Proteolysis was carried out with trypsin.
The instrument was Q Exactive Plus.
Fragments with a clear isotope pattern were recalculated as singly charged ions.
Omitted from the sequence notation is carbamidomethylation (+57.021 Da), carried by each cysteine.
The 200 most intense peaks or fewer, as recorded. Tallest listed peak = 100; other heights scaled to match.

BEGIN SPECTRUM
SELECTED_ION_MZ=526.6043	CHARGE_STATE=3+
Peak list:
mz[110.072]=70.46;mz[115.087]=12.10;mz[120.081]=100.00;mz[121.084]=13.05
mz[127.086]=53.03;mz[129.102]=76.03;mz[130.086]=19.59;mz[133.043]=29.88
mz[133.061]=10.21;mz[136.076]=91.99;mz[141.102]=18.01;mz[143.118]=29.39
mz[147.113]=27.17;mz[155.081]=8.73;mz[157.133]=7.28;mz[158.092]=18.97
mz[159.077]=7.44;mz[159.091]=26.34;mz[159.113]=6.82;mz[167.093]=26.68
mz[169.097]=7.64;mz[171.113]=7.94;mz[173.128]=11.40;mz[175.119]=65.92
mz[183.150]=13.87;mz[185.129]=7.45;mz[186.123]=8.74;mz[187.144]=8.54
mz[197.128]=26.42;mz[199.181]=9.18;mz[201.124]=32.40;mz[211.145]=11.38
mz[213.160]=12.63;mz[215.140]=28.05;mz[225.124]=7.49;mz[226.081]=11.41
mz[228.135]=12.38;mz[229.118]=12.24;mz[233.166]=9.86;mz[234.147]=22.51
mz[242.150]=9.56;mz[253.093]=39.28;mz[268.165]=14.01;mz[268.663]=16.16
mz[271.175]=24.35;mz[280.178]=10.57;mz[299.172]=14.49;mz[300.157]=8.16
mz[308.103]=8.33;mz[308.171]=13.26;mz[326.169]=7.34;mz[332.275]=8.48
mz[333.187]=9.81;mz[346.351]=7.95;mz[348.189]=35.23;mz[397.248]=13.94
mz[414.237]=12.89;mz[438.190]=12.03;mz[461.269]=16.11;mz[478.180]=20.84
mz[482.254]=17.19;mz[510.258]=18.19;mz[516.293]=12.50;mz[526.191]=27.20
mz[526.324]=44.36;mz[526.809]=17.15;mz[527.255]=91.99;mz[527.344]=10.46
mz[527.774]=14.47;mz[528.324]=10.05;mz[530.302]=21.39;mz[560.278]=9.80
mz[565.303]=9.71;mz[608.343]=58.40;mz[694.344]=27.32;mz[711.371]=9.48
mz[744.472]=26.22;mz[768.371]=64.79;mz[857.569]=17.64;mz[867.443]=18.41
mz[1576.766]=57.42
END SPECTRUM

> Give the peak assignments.
147.113 y1 +K
234.147 y2 +S
348.189 y3 +N
461.269 y4 +I
608.343 y5 +F
768.371 y6 +C
867.443 y7 +V
711.371 b6
129.102 y1-H2O
130.086 y1-NH3
226.081 b2-H2O
565.303 b5-NH3
694.344 b6-NH3
120.081 imm(F)
133.043 imm(C(cam))
121.084 imm(F)+i

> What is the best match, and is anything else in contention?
{"QDKPLEVCFINSK": "99%"}

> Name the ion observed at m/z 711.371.
m/z: 711.371 | Ion: b6 | Description: the first 6 residues (QDKPLE), charge 1+